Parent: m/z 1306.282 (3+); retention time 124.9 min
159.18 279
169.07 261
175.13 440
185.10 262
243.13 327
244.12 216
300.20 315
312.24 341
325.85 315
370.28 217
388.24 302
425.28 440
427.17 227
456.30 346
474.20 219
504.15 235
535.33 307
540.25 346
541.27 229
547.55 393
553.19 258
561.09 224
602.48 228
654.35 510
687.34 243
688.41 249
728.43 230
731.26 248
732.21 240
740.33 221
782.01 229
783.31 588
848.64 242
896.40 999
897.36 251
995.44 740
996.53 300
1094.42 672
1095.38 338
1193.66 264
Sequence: SVNSMGLGMMGGGSLDDALGELETGSADAVVVLENDLHR, 90%
Backbone bonds with an ion: 12 of 38
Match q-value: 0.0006
Precursor neutral mass: 3915.824 Da
Fragment matches: 159.18 = a2+ | 169.07 = b2-H2O+ | 175.13 = y1+ | 312.24 = y2+ | 370.28 = b4-H2O+ | 388.24 = b4+ | 425.28 = y3+ | 540.25 = y4+ | 654.35 = y5+ | 728.43 = b8-H2O+ | 783.31 = y6+ | 848.64 = y16++ | 896.40 = y7+ | 995.44 = y8+ | 996.53 = y8+ isotope | 1094.42 = y9+ | 1095.38 = y9+ isotope | 1193.66 = y10+

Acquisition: Biological source: Salmonella phage SPN3US. Sample details: material: cells; medium: M9CA medium with glucose. Enzyme used for proteolysis: trypsin. What were the spectra measured on? Orbitrap Fusion Lumos. Low-resolution MS/MS; allow 0.5 m/z on fragment masses.